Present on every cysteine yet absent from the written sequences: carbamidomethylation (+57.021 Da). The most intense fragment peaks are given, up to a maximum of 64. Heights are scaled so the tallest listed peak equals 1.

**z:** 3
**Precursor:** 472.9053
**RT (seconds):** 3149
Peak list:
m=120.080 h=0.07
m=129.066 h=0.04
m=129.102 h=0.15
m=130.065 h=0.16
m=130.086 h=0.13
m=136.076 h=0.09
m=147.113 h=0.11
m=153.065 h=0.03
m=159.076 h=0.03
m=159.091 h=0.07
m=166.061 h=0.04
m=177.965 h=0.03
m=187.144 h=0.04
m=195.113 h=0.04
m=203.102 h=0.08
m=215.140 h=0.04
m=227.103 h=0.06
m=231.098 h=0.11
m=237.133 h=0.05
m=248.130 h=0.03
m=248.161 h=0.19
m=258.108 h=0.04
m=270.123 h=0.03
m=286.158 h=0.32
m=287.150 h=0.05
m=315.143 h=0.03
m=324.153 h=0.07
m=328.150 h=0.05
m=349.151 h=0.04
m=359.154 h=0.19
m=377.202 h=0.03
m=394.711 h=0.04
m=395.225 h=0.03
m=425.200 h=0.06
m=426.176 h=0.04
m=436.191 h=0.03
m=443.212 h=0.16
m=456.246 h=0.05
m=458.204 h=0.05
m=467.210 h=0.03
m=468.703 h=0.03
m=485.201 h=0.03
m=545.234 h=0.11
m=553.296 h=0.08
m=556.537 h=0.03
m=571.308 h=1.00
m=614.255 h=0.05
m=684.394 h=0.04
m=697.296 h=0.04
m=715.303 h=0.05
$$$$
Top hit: TEQWSTLPPETK, confident
Modified residues: none
Molecular formula: C63H97N15O22
Calculated monoisotopic mass: 1415.6933 Da
Bonds covered: 8 of 11
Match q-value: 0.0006
Observed mass: 1415.694 Da
Ions assigned:
* 571.308 = y5
* 286.158 = y5^2+
* 359.154 = b3
* 248.161 = y2
* 129.102 = y1-18
* 130.086 = y1-17
* 545.234 = b4
* 231.098 = b2
* 147.113 = y1
* 553.296 = y5-18
* 203.102 = a2
* 324.153 = PPE internal
* 159.091 = immonium W
* 425.200 = PPET internal
* 227.103 = PE internal
* 328.150 = PET internal
* 456.246 = y4-18
* 715.303 = b6-18
* 287.150 = QW-28 internal
* 614.255 = b5-18
* 258.108 = EQ internal
* 187.144 = TL-28 internal
* 215.140 = TL internal
* 684.394 = y6
* 195.113 = PP internal
* 377.202 = y3
* 315.143 = QW internal

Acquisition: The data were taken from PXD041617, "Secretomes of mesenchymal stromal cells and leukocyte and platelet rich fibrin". Origin (species): Homo sapiens. Conditions of this sample: material: L-PRF conditioned medium; extract: conditioned medium, 3 kDa ultrafiltration. The protease used was trypsin. The measurements used LTQ Orbitrap Elite as the mass spectrometer and HCD for fragmentation.